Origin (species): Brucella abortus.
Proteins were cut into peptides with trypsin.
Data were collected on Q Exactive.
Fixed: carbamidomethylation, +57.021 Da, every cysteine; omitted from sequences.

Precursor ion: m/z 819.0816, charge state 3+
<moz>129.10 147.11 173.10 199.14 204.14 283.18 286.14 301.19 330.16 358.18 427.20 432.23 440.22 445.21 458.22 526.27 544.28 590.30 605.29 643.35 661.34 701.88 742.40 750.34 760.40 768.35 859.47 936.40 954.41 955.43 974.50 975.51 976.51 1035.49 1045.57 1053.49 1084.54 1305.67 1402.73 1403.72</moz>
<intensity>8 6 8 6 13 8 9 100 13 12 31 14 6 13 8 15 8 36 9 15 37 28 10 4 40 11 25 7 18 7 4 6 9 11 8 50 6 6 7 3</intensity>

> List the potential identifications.
ATGEVFYGEVPPYSVVVAGTMPGK (very high)

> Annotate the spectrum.
mz,ion
147.11,y1
204.14,y2
301.19,y3
432.23,y4
590.30,y6
661.34,y7
760.40,y8
859.47,y9
1045.57,y11
1402.73,y14
701.88,y14++
458.22,b5
605.29,b6
1053.49,b10
129.10,y1-H2O
283.18,y3-H2O
440.22,b5-H2O
750.34,b7-H2O
1035.49,b10-H2O
199.14,internal VV
286.14,internal GEV
358.18,internal PPY
445.21,internal PPYS
544.28,internal PPYSV
643.35,internal PPYSVV